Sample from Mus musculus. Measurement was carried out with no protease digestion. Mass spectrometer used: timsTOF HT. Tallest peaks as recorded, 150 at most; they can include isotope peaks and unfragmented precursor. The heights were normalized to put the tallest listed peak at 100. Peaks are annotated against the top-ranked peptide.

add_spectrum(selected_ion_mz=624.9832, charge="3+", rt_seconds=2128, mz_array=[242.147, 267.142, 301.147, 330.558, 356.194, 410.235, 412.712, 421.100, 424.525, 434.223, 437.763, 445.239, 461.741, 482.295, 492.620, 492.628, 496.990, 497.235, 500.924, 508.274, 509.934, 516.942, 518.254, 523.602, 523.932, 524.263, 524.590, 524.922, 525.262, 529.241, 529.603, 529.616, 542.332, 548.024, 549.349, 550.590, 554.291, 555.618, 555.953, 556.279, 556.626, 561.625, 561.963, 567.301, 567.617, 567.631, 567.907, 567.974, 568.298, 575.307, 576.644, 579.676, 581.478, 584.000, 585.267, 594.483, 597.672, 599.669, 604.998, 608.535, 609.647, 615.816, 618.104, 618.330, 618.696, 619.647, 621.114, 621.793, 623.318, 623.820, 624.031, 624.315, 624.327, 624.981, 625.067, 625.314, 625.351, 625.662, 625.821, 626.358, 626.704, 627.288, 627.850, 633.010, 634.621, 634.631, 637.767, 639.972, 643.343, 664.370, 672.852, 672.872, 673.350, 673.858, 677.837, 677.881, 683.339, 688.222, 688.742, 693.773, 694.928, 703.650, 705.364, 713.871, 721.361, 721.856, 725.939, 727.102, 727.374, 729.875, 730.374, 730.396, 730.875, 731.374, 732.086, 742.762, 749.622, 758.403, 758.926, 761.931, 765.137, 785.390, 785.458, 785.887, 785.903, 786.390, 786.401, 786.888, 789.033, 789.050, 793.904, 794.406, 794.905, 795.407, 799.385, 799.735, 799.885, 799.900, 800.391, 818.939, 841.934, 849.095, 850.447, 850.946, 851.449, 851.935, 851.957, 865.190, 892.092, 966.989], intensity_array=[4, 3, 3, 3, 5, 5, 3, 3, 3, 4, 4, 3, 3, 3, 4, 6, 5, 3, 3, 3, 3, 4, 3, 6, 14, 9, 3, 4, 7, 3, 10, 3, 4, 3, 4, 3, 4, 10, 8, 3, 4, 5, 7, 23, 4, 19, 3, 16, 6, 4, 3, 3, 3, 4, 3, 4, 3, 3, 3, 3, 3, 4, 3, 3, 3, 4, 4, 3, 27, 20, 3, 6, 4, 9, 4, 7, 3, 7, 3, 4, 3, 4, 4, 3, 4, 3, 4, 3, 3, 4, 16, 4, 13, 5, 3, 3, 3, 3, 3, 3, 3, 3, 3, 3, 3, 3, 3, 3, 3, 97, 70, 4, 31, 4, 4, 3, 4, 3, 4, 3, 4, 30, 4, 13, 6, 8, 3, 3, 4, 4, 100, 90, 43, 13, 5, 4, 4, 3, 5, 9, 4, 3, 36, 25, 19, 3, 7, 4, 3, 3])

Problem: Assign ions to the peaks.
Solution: y7 2+ (412.712), y11 2+ (623.318), y12 2+ (672.852), y13 2+ (729.875), y14 2+ (793.904), y14 3+ (529.603), y15 2+ (850.447), y15 3+ (567.301), b4 (529.241), b7 (799.385), b14 2+ (818.939), y13-NH3 2+ (721.361), y14-NH3 2+ (785.390), y15-NH3 2+ (841.934), precursor 3+ (624.981), internal-IQN (356.194), y15 3+ M+1 (567.631), y11 2+ M+1 (623.820), y11 2+ M+2 (624.327), precursor 3+ M+1 (625.314), y12 2+ M+1 (673.350), y12 2+ M+2 (673.858), y13-NH3 2+ M+1 (721.856), y13 2+ M+1 (730.374), y13 2+ M+2 (730.875), y13 2+ M+3 (731.374), y14-NH3 2+ M+1 (785.887), y14-NH3 2+ M+2 (786.390), y14-NH3 2+ M+3 (786.888), y14 2+ M+1 (794.406), y14 2+ M+2 (794.905), y14 2+ M+3 (795.407), y15 2+ M+1 (850.946), y15 2+ M+2 (851.449), y15 2+ M+3 (851.957)

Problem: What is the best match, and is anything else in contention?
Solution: [+42.0106]-MIQNVGNHLRRGFASM, 99%